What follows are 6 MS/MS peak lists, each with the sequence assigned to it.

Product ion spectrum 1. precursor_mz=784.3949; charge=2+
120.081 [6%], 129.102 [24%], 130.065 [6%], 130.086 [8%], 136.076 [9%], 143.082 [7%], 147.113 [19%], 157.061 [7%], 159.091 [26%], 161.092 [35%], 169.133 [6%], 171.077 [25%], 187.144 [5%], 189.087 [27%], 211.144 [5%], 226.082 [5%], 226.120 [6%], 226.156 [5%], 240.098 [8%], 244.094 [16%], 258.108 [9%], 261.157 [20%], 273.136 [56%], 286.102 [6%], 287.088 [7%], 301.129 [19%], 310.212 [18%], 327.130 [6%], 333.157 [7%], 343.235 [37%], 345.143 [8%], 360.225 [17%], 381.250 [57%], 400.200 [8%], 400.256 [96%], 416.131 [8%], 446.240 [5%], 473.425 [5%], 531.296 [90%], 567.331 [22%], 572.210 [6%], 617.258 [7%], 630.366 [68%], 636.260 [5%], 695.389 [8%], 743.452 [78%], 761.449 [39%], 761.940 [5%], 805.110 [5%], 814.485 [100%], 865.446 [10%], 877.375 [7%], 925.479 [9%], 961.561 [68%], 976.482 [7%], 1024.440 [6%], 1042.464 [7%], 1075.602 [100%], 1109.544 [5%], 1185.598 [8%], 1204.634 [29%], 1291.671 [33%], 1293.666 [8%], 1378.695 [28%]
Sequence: TSSSENFALVMGPVK selected as M+1 (99%)
Chemical formula: C68H111N17O23S
Bond coverage: 12 of 14
Residues the ladder does not order: T1-S2, P13-V14
Fragment annotation:
120.081 [6%] <immonium F>, 129.102 [24%] <y1-18>, 130.065 [6%] <?>, 130.086 [8%] <y1-17>, 136.076 [9%] <?>, 143.082 [7%] <?>, 147.113 [19%] <y1>, 157.061 [7%] <?>, 159.091 [26%] <?>, 161.092 [35%] <a2>, 169.133 [6%] <?>, 171.077 [25%] <b2-18>, 187.144 [5%] <?>, 189.087 [27%] <b2>, 211.144 [5%] <?>, 226.082 [5%] <int EN-18>, 226.120 [6%] <?>, 226.156 [5%] <?>, 240.098 [8%] <?>, 244.094 [16%] <int EN>, 258.108 [9%] <b3-18>, 261.157 [20%] <?>, 273.136 [56%] <?>, 286.102 [6%] <?>, 287.088 [7%] <?>, 301.129 [19%] <?>, 310.212 [18%] <?>, 327.130 [6%] <?>, 333.157 [7%] <int NFA>, 343.235 [37%] <y3>, 345.143 [8%] <b4-18>, 360.225 [17%] <?>, 381.250 [57%] <?>, 400.200 [8%] <?>, 400.256 [96%] <y4>, 416.131 [8%] <?>, 446.240 [5%] <int NFAL>, 473.425 [5%] <?>, 531.296 [90%] <y5>, 567.331 [22%] <?>, 572.210 [6%] <?>, 617.258 [7%] <?>, 630.366 [68%] <y6>, 636.260 [5%] <?>, 695.389 [8%] <?>, 743.452 [78%] <y7>, 761.449 [39%] <?>, 761.940 [5%] <?>, 805.110 [5%] <?>, 814.485 [100%] <y8>, 865.446 [10%] <?>, 877.375 [7%] <?>, 925.479 [9%] <?>, 961.561 [68%] <y9>, 976.482 [7%] <?>, 1024.440 [6%] <?>, 1042.464 [7%] <?>, 1075.602 [100%] <y10>, 1109.544 [5%] <?>, 1185.598 [8%] <?>, 1204.634 [29%] <y11>, 1291.671 [33%] <y12>, 1293.666 [8%] <?>, 1378.695 [28%] <y13>

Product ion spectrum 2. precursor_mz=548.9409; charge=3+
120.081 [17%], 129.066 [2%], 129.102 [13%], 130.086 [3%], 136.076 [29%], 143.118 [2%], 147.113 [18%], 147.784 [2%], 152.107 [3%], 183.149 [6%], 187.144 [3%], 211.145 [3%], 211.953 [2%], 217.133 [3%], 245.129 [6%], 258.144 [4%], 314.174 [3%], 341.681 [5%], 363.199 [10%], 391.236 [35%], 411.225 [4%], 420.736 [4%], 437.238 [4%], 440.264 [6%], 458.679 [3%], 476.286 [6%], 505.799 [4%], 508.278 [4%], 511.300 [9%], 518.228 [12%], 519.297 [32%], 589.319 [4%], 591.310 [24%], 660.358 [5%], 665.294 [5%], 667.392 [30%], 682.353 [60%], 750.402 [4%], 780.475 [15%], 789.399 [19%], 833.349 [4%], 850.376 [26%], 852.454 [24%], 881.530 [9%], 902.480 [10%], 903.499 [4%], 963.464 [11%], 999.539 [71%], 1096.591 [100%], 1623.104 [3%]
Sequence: KMEEFQGLYGAPFK (99%)
Chemical formula: C77H113N17O21S
Precursor error: -0.5 ppm
Bond coverage: 8 of 13
Residues the ladder does not order: K1-E4, G10-A11, P12-F13
Fragment annotation:
120.081 [17%] <immonium F>, 129.066 [2%] <int GA>, 129.102 [13%] <y1-18>, 130.086 [3%] <y1-17>, 136.076 [29%] <immonium Y>, 143.118 [2%] <?>, 147.113 [18%] <y1>, 147.784 [2%] <?>, 152.107 [3%] <?>, 183.149 [6%] <?>, 187.144 [3%] <?>, 211.145 [3%] <?>, 211.953 [2%] <?>, 217.133 [3%] <int PF-28>, 245.129 [6%] <int PF>, 258.144 [4%] <?>, 314.174 [3%] <?>, 341.681 [5%] <y6(2+)>, 363.199 [10%] <?>, 391.236 [35%] <y3>, 411.225 [4%] <?>, 420.736 [4%] <?>, 437.238 [4%] <?>, 440.264 [6%] <?>, 458.679 [3%] <?>, 476.286 [6%] <?>, 505.799 [4%] <?>, 508.278 [4%] <?>, 511.300 [9%] <?>, 518.228 [12%] <b4>, 519.297 [32%] <y5>, 589.319 [4%] <?>, 591.310 [24%] <?>, 660.358 [5%] <?>, 665.294 [5%] <b5>, 667.392 [30%] <?>, 682.353 [60%] <y6>, 750.402 [4%] <?>, 780.475 [15%] <?>, 789.399 [19%] <?>, 833.349 [4%] <b7-17>, 850.376 [26%] <b7>, 852.454 [24%] <y8>, 881.530 [9%] <?>, 902.480 [10%] <?>, 903.499 [4%] <?>, 963.464 [11%] <b8>, 999.539 [71%] <?>, 1096.591 [100%] <?>, 1623.104 [3%] <?>

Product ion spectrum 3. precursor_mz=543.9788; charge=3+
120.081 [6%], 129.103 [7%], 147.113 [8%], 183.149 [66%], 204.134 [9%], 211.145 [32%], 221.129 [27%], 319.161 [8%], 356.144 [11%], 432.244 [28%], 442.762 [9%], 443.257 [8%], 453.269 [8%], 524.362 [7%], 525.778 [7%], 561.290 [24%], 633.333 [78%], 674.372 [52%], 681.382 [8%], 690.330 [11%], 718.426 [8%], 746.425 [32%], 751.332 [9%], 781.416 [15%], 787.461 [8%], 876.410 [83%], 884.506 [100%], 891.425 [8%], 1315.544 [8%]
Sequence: KTAFGQLPILEIDGK (99%)
Chemical formula: C75H124N18O22
Precursor error: +0.5 ppm
Bond coverage: 9 of 14
Termini: one end was not made by the enzyme
Residues the ladder does not order: K1-Q6
Fragment annotation:
120.081 [6%] <immonium F>, 129.103 [7%] <y1-18>, 147.113 [8%] <y1>, 183.149 [66%] <int LP-28>, 204.134 [9%] <y2>, 211.145 [32%] <int LP>, 221.129 [27%] <?>, 319.161 [8%] <y3>, 356.144 [11%] <?>, 432.244 [28%] <y4>, 442.762 [9%] <y8(2+)>, 443.257 [8%] <?>, 453.269 [8%] <int PILE>, 524.362 [7%] <?>, 525.778 [7%] <?>, 561.290 [24%] <y5>, 633.333 [78%] <b6>, 674.372 [52%] <y6>, 681.382 [8%] <int PILEID>, 690.330 [11%] <?>, 718.426 [8%] <a7>, 746.425 [32%] <b7>, 751.332 [9%] <?>, 781.416 [15%] <?>, 787.461 [8%] <y7>, 876.410 [83%] <?>, 884.506 [100%] <y8>, 891.425 [8%] <?>, 1315.544 [8%] <?>

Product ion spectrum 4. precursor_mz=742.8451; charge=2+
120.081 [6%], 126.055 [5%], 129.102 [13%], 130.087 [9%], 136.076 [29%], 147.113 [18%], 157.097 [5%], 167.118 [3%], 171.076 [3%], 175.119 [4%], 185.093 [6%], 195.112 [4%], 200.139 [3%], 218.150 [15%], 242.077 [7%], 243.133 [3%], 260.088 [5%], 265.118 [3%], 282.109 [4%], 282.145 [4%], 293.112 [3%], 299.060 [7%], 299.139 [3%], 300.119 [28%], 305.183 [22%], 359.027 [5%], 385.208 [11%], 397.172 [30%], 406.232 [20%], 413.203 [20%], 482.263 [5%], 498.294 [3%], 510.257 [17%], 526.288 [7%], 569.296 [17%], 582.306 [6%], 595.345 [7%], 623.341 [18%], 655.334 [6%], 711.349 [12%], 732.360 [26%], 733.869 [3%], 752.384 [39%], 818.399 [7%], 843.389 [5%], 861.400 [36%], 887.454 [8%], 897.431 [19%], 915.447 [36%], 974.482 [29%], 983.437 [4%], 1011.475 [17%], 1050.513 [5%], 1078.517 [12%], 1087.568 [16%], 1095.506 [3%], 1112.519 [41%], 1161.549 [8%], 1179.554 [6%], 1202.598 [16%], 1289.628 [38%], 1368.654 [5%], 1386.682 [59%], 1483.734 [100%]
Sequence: N[+0.9840]GSITNWEYLMR (95%)
Chemical formula: C65H97N17O21S
Precursor error: -0.6 ppm
Bond coverage: 7 of 11
Residues the ladder does not order: N1-S3, Y9-M11
Fragment annotation:
120.081 [6%] <?>, 126.055 [5%] <?>, 129.102 [13%] <?>, 130.087 [9%] <?>, 136.076 [29%] <immonium Y>, 147.113 [18%] <?>, 157.097 [5%] <?>, 167.118 [3%] <?>, 171.076 [3%] <?>, 175.119 [4%] <y1>, 185.093 [6%] <?>, 195.112 [4%] <?>, 200.139 [3%] <?>, 218.150 [15%] <?>, 242.077 [7%] <b3-18>, 243.133 [3%] <?>, 260.088 [5%] <b3>, 265.118 [3%] <?>, 282.109 [4%] <?>, 282.145 [4%] <?>, 293.112 [3%] <?>, 299.060 [7%] <?>, 299.139 [3%] <?>, 300.119 [28%] <?>, 305.183 [22%] <?>, 359.027 [5%] <?>, 385.208 [11%] <?>, 397.172 [30%] <?>, 406.232 [20%] <?>, 413.203 [20%] <?>, 482.263 [5%] <?>, 498.294 [3%] <?>, 510.257 [17%] <?>, 526.288 [7%] <?>, 569.296 [17%] <?>, 582.306 [6%] <y4>, 595.345 [7%] <?>, 623.341 [18%] <?>, 655.334 [6%] <?>, 711.349 [12%] <y5>, 732.360 [26%] <?>, 733.869 [3%] <?>, 752.384 [39%] <?>, 818.399 [7%] <?>, 843.389 [5%] <?>, 861.400 [36%] <?>, 887.454 [8%] <?>, 897.431 [19%] <y6>, 915.447 [36%] <?>, 974.482 [29%] <?>, 983.437 [4%] <?>, 1011.475 [17%] <y7>, 1050.513 [5%] <?>, 1078.517 [12%] <?>, 1087.568 [16%] <?>, 1095.506 [3%] <y8-17>, 1112.519 [41%] <y8>, 1161.549 [8%] <?>, 1179.554 [6%] <?>, 1202.598 [16%] <?>, 1289.628 [38%] <?>, 1368.654 [5%] <?>, 1386.682 [59%] <?>, 1483.734 [100%] <?>

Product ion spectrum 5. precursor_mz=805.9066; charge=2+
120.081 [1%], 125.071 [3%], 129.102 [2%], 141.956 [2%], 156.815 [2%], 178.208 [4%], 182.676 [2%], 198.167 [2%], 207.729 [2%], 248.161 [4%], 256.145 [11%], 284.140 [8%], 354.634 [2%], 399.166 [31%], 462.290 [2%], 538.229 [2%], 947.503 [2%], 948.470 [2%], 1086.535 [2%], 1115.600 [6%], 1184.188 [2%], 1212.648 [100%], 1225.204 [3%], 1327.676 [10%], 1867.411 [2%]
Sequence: PWDPPANIEETITK (90%)
Chemical formula: C73H111N17O24
Precursor error: -0.1 ppm
Bond coverage: 6 of 13
Residues the ladder does not order: P1-W2, P5-A6, N7-E10, T11-I12, T13-K14
Fragment annotation:
120.081 [1%] <?>, 125.071 [3%] <?>, 129.102 [2%] <y1-18>, 141.956 [2%] <?>, 156.815 [2%] <?>, 178.208 [4%] <?>, 182.676 [2%] <?>, 198.167 [2%] <?>, 207.729 [2%] <?>, 248.161 [4%] <y2>, 256.145 [11%] <a2>, 284.140 [8%] <b2>, 354.634 [2%] <?>, 399.166 [31%] <b3>, 462.290 [2%] <y4>, 538.229 [2%] <?>, 947.503 [2%] <y8>, 948.470 [2%] <?>, 1086.535 [2%] <?>, 1115.600 [6%] <y10>, 1184.188 [2%] <?>, 1212.648 [100%] <y11>, 1225.204 [3%] <?>, 1327.676 [10%] <y12>, 1867.411 [2%] <?>

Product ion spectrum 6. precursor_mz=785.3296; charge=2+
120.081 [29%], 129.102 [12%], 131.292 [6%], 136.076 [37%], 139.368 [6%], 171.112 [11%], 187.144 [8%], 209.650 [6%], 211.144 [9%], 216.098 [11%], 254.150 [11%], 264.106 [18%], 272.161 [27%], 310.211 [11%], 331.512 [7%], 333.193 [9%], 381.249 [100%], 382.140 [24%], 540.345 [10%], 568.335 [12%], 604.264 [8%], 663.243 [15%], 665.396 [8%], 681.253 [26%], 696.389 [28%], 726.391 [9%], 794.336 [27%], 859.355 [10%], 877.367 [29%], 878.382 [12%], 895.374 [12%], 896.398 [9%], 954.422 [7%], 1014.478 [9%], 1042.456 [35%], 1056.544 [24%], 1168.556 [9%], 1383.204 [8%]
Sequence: EHDPSDITFYTNM (99%)
Chemical formula: C68H96N16O25S
Precursor error: -0.4 ppm
Bond coverage: 6 of 12
Termini: one end was not made by the enzyme
Residues the ladder does not order: E1-D3, P4-D6, Y10-T11, N12-M13
Fragment annotation:
120.081 [29%] <immonium F>, 129.102 [12%] <?>, 131.292 [6%] <?>, 136.076 [37%] <immonium Y>, 139.368 [6%] <?>, 171.112 [11%] <?>, 187.144 [8%] <?>, 209.650 [6%] <?>, 211.144 [9%] <?>, 216.098 [11%] <?>, 254.150 [11%] <?>, 264.106 [18%] <y2>, 272.161 [27%] <?>, 310.211 [11%] <?>, 331.512 [7%] <?>, 333.193 [9%] <?>, 381.249 [100%] <?>, 382.140 [24%] <b3>, 540.345 [10%] <?>, 568.335 [12%] <?>, 604.264 [8%] <?>, 663.243 [15%] <b6-18>, 665.396 [8%] <?>, 681.253 [26%] <b6>, 696.389 [28%] <?>, 726.391 [9%] <?>, 794.336 [27%] <b7>, 859.355 [10%] <?>, 877.367 [29%] <b8-18>, 878.382 [12%] <?>, 895.374 [12%] <b8>, 896.398 [9%] <?>, 954.422 [7%] <?>, 1014.478 [9%] <?>, 1042.456 [35%] <b9>, 1056.544 [24%] <?>, 1168.556 [9%] <?>, 1383.204 [8%] <?>

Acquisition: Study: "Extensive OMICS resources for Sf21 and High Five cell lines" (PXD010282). Organisms in this study: Spodoptera frugiperda and Trichoplusia ni. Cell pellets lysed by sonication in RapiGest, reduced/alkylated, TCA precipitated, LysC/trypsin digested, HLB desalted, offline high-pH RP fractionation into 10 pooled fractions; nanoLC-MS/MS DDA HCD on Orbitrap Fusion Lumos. Proteins were cut into peptides with trypsin. Fragment peaks have been charge-reduced to 1+ wherever their charge could be determined.